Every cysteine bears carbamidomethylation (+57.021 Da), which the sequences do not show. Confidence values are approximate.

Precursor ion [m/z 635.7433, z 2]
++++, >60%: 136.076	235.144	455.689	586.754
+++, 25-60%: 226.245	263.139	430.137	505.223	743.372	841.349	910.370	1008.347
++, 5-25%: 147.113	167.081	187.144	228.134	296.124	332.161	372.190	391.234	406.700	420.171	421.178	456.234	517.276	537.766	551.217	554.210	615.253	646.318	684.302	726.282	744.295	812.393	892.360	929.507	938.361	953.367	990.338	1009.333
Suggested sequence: YVS[Phospho]PEGS[Phospho]PFK
Estimated confidence: 99%
Formula: C52H77N11O22P2; Theoretical neutral mass: 1269.4720 Da; Mass error: +0.0 ppm; From protein: CASP-like protein 4A2 (At5g62820, Q501G6); Position in protein: 41-50; Protein's organism: Arabidopsis thaliana; Order taken from the database: G6-S7, P8-F9
Fragment assignments: a2 at 235.14; imm(Y) at 136.08; precursor-H3PO4²⁺ at 586.75; y8-H3PO4²⁺ at 455.69; y7 at 841.35; y8-H3PO4 at 910.37; b2 at 263.14; y8 at 1008.35; b3 at 430.14; y7-H3PO4 at 743.37; y9-H3PO4²⁺ at 505.22; y3 at 391.23; b3-H3PO4 at 332.16; y7²⁺ at 421.18; y1 at 147.11; y5-H3PO4 at 517.28; y5 at 615.25; y8-H2O at 990.34; y6 at 744.30; y7-H3PO4²⁺ at 372.19; y6-H2O at 726.28; y6-H3PO4 at 646.32; y9²⁺ at 554.21

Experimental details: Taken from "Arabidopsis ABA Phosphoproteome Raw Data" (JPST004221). Source organism: Arabidopsis thaliana. Proteins were cut into peptides with trypsin. Spectra were acquired by HCD fragmentation; the instrument was Q Exactive.